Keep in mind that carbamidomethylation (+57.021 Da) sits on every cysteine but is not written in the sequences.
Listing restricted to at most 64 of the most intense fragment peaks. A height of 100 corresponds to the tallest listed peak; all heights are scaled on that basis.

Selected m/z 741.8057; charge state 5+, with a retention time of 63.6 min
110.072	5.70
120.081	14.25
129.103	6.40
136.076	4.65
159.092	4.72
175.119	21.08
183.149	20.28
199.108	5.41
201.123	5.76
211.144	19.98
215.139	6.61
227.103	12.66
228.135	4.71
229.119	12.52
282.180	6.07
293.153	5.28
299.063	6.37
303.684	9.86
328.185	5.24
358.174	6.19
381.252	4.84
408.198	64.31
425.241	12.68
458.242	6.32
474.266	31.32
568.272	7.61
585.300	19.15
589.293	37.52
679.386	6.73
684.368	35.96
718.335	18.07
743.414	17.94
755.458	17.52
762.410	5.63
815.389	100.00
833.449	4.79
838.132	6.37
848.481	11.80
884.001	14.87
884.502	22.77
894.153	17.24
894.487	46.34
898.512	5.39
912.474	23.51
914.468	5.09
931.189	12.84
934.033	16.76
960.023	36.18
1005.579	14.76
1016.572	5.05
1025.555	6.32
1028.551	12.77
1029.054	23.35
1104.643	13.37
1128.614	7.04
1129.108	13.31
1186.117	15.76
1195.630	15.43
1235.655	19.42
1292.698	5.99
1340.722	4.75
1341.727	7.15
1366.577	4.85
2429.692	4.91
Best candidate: DKNVQVVELPIVDSLHPRPPYLPLAVPEDLADR - 0.99
Mods: none
Elemental formula: C168H270N44O50
Calculated monoisotopic mass: 3703.9937 Da
Cleavages seen: 18 of 32
Protein match: Alpha-(1,6)-fucosyltransferase (FUT8, Q9BYC5)
Position in protein: 283-315
Organism: Homo sapiens
Observed mass: 3703.992 Da
Order not fixed by the main ion series: D1-N3, V4-Q5, V7-E8, P10-I11, S14-L15, P17-R18, P19-L22, P23-A25, L30-D32
Annotation:
110.072,imm. H
136.076,imm. Y
175.119,y1
183.149,int LP-CO
201.123,int SL
211.144,int LP
227.103,b2-NH3
228.135,int VQ
229.119,int VE
282.180,int PLA
293.153,b5++
328.185,int VVE
358.174,b3
381.252,int PLAV
408.198,y7++
425.241,int PIVD
474.266,y4
568.272,b5-NH3
585.300,b5
589.293,y5
684.368,b6
718.335,y6
815.389,y7
833.449,y15++
894.153,y24+++
894.487,y24+++ isotope
912.474,b8
931.189,b25+++
960.023,y17++
1025.555,b9
1028.551,y18++
1029.054,y18++ isotope
1128.614,y20++
1129.108,y20++ isotope
1186.117,y21++
1195.630,y11
1235.655,y22++
1340.722,y24++

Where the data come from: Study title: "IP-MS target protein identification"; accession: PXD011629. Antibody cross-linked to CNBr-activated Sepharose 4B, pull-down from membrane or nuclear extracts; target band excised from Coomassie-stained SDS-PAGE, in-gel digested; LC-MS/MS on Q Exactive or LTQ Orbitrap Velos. Sample details: material: SDS-PAGE gel band of immunoprecipitate; treatment: immunoprecipitation with monoclonal antibody; extract: antibody pull-down, in-gel digest. The digest was prepared with trypsin. The data were collected using HCD fragmentation.